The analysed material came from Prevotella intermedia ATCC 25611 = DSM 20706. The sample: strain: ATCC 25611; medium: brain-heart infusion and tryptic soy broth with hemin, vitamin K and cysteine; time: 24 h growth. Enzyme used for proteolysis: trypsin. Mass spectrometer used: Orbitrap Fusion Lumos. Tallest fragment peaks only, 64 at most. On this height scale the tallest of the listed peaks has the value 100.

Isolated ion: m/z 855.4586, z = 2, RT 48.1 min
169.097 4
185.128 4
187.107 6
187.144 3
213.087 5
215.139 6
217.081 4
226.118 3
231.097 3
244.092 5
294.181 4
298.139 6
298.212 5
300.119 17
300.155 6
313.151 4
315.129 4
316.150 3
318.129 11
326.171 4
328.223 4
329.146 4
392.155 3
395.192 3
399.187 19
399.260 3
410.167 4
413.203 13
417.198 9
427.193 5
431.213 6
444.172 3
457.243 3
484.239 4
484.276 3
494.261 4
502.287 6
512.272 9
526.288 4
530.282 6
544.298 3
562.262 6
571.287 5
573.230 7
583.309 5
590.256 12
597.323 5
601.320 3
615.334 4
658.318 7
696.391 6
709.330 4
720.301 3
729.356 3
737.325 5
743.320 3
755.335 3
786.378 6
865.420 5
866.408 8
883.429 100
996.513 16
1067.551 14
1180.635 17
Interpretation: VSETIIAIPGASNYFK
Match confidence: 99%
Other contenders: none found
Molecular formula: C79H124N18O24; Calculated monoisotopic mass: 1708.9036 Da; Precursor mass error: -0.5 ppm; Share of listed intensity explained: 76%; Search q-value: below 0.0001; Neutral mass: 1708.903 Da; Order taken from the database: V1-S2, F15-K16
Fragment assignments: b2-H2O at 169.097 | internal-IA at 185.128 | b2 at 187.107 | internal-TI-CO at 187.144 | internal-ET-H2O at 213.087 | internal-TI at 215.139 | internal-SE at 217.081 | internal-PGA at 226.118 | internal-ET at 231.097 | y2 at 294.181 | b3-H2O at 298.139 | internal-IIA at 298.212 | internal-SET-H2O at 300.119 | internal-PGAS at 313.151 | b3 at 316.150 | internal-SET at 318.129 | internal-TII at 328.223 | b4-H2O at 399.187 | internal-TIIA at 399.260 | b4 at 417.198 | internal-PGASN at 427.193 | internal-SETI at 431.213 | y3 at 457.243 | a5 at 502.287 | b5-H2O at 512.272 | b5 at 530.282 | y4 at 571.287 | internal-PGASNY at 590.256 | y5 at 658.318 | b7-H2O at 696.391 | y6 at 729.356 | y7 at 786.378 | y8-H2O at 865.420 | y8-NH3 at 866.408 | y8 at 883.429 | y9 at 996.513 | y10 at 1067.551 | y11 at 1180.635